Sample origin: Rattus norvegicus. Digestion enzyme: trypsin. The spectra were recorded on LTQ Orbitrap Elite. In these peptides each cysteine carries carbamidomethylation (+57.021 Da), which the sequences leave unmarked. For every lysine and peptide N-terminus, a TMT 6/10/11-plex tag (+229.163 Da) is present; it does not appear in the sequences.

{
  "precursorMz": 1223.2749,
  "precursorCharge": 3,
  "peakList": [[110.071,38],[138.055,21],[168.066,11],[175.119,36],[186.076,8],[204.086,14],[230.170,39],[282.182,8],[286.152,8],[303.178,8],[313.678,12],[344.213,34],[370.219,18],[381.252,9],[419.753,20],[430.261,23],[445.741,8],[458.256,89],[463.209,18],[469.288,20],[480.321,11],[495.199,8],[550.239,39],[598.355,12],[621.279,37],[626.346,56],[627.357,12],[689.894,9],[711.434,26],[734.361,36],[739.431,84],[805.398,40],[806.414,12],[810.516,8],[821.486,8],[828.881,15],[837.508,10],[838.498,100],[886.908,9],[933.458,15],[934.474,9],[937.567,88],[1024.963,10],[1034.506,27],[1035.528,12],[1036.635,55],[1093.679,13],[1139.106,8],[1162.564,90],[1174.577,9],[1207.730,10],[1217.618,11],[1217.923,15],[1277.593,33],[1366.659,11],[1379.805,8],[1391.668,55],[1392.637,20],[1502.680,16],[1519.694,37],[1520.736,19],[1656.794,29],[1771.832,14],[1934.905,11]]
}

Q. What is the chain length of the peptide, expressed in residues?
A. 32 amino acid residues.

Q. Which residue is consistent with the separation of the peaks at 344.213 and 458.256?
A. The spacing comes out at 114.043. That corresponds to asparagine (N), residue mass 114.043.

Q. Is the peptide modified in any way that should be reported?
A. No, there is none to report.

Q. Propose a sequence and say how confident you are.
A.
  NNPAIVVVGNNGQINYDHQNDGATQALASCQR: very strong

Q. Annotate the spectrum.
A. {"y1": 175.119, "y2": 303.178, "y3": 463.209, "y4": 550.239, "y5": 621.279, "y6": 734.361, "y7": 805.398, "y8": 933.458, "y9": 1034.506, "y11": 1162.564, "y12": 1277.593, "y14": 1519.694, "y15++": 828.881, "b1": 344.213, "b2": 458.256, "b4": 626.346, "b5": 739.431, "b6": 838.498, "b7": 937.567, "b8": 1036.635, "y2-NH3": 286.152, "a2": 430.261, "a4": 598.355, "a5": 711.434, "PAI internal": 282.182, "PAIV internal": 381.252, "PAIVV internal": 480.321, "DHQN internal": 495.199, "Imm-H": 110.071, "intact tag": 230.170}

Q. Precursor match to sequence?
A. Taking 1223.2659 as the calculated m/z, the error equals +7.3 ppm.